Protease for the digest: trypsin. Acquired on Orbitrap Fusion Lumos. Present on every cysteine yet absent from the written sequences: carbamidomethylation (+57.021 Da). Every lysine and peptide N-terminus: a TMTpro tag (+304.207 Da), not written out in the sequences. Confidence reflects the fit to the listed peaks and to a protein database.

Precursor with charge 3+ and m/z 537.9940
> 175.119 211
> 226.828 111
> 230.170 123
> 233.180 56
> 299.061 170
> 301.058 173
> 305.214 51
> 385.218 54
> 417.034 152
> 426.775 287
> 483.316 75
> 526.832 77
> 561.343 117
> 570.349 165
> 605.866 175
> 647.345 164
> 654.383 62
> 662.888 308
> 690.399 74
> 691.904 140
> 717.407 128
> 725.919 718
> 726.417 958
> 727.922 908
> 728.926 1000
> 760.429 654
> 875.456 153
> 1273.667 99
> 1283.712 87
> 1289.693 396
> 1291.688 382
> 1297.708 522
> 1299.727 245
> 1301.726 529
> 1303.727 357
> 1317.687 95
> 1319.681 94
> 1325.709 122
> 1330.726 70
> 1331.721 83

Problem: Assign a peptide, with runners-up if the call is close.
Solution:
1. KDISSANLR 99%

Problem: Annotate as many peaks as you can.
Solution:
175.12	y1
305.21	intact tag
385.22	y3-NH3
426.78	b2(2+)
483.32	b3(2+)
526.83	b4(2+)
561.34	b5-H2O(2+)
570.35	b5(2+)
605.87	b6(2+)
647.35	y6
662.89	b7(2+)
760.43	y7
875.46	y8

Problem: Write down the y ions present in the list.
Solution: y1, y6, y7 and y8.

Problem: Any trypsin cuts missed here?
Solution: Count: 1. Location: after K1.

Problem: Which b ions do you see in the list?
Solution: b2, b3, b4, b5, b6 and b7.

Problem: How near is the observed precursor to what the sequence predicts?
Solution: Using the theoretical m/z of 537.9940, one obtains an error of 0.0 ppm.